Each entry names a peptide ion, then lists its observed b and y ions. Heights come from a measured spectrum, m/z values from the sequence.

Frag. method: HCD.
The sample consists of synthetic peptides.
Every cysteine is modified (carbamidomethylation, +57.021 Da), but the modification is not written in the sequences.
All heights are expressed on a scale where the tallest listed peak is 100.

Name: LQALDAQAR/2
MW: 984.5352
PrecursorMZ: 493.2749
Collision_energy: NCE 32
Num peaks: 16
175.119 6 y1
242.150 44 b2
246.156 3 y2
280.643 1 y5^2
313.187 18 b3
337.185 1 y6^2
374.215 4 y3
426.271 1 b4
436.733 1 y8^2
445.252 26 y4
541.298 1 b5
560.279 27 y5
673.363 25 y6
740.394 1 b7
744.400 100 y7
872.458 4 y8

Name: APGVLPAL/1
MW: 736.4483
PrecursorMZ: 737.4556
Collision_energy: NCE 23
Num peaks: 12
169.097 2 b2
203.139 1 y2
226.119 1 b3
300.192 24 y3
325.187 8 b4
413.276 18 y4
438.271 100 b5
512.344 1 y5
535.324 3 b6
569.366 1 y6
606.361 9 b7
666.419 3 y7

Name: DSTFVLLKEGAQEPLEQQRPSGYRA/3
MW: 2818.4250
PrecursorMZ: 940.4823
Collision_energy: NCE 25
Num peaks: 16
451.182 19 b4
550.251 31 b5
663.335 30 b6
701.365 34 y12^2
765.887 13 y13^2
776.419 18 b7
829.916 12 y14^2
865.434 10 y15^2
893.945 87 y16^2
934.485 39 y8
958.466 100 y17^2
1022.514 78 y18^2
1033.556 14 b9
1079.056 56 y19^2
1135.598 73 y20^2
1185.132 20 y21^2

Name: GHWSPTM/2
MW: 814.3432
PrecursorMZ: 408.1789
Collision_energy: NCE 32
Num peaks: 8
150.058 85 y1
195.088 100 b2
251.106 12 y2
283.130 4 b5^2
348.159 1 y3
381.167 50 b3
468.199 84 b4
565.252 5 b5

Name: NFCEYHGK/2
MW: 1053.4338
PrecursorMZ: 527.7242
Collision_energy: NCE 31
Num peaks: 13
147.113 6 y1
204.134 17 y2
262.119 15 b2
341.193 26 y3
397.169 14 y6^2
422.149 6 b3
470.703 36 y7^2
504.257 17 y4
551.192 1 b4
633.299 28 y5
793.330 100 y6
851.314 1 b6
940.398 12 y7

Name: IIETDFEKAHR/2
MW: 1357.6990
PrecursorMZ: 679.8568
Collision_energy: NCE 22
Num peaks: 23
175.119 21 y1
227.175 34 b2
312.178 12 y2
356.218 12 b3
383.215 15 y3
394.214 3 y6^2
451.728 3 y7^2
457.266 4 b4
502.251 29 y8^2
511.310 18 y4
566.773 100 y9^2
572.293 12 b5
623.315 44 y10^2
640.353 10 y5
719.361 4 b6
787.421 28 y6
848.404 9 b7
902.448 19 y7
976.499 3 b8
1003.496 31 y8
1047.536 7 b9
1132.538 63 y9
1184.595 14 b10

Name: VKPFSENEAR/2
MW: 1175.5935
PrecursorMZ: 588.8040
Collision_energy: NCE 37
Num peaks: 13
175.119 7 y1
228.171 5 b2
246.156 12 y2
325.223 1 b3
375.199 1 y3
426.696 1 y7^2
475.222 14 y8^2
489.242 9 y4
539.270 3 y9^2
618.284 6 y5
705.316 45 y6
852.385 32 y7
949.437 100 y8

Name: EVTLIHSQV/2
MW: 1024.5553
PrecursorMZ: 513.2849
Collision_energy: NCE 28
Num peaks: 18
118.086 13 y1
229.118 27 b2
246.145 2 y2
330.166 6 b3
333.177 6 y3
348.706 4 y6^2
390.716 7 b7^2
399.229 8 y7^2
443.250 1 b4
448.764 1 y8^2
470.236 47 y4
583.320 62 y5
693.393 1 b6
696.404 31 y6
780.425 13 b7
797.452 100 y7
896.520 2 y8
908.484 2 b8